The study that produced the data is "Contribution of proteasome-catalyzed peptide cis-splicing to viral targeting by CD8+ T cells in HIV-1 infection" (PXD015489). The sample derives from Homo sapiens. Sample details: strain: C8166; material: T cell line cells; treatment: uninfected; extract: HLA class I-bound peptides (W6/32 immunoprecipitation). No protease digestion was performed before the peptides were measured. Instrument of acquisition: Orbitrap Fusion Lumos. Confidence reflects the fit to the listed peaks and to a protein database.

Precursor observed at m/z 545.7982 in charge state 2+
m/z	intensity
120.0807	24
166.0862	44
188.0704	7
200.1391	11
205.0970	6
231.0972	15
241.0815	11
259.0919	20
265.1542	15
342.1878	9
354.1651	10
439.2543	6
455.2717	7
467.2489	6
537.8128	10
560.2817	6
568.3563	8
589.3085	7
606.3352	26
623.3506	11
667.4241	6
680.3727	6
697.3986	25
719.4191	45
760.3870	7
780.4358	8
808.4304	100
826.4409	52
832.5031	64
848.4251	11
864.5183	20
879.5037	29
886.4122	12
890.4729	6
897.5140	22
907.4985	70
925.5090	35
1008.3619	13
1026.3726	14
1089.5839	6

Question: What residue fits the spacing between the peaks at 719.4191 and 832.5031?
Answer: The spacing of 113.0840 matches leucine or isoleucine (L/I), whose residue mass is 113.0841.

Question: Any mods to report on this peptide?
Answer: No, none.

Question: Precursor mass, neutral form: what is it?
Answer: Computed: 1089.582 Da. Method: (m/z − 1.00728) × 2.

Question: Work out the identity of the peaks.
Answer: y1 +F 166.0862; y2 +V 265.1542; y5 +RGQ 606.3352; y6 +I 719.4191; y7 +I 832.5031; b2 +EE 259.0919; b7 826.4409; b8 +V 925.5090; y5-NH3 589.3085; b2-H2O 241.0815; b3-H2O 354.1651; b4-H2O 467.2489; b5-H2O 623.3506; b6-H2O 680.3727; b7-H2O 808.4304; b8-H2O 907.4985; a2 231.0972; a8 897.5140; RGQ internal 342.1878; IRGQ internal 455.2717; imm. F 120.0807

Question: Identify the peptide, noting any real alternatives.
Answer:
1) EEIIRGQVF - almost certain

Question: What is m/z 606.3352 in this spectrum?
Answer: The peak at m/z 606.3352 comes from y5, that is, the last 5 residues (RGQVF), charge 1+.

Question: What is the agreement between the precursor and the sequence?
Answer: Error 0.0 ppm vs. calculated m/z 545.7982.

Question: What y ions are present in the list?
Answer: y1, y2, y5, y6 and y7.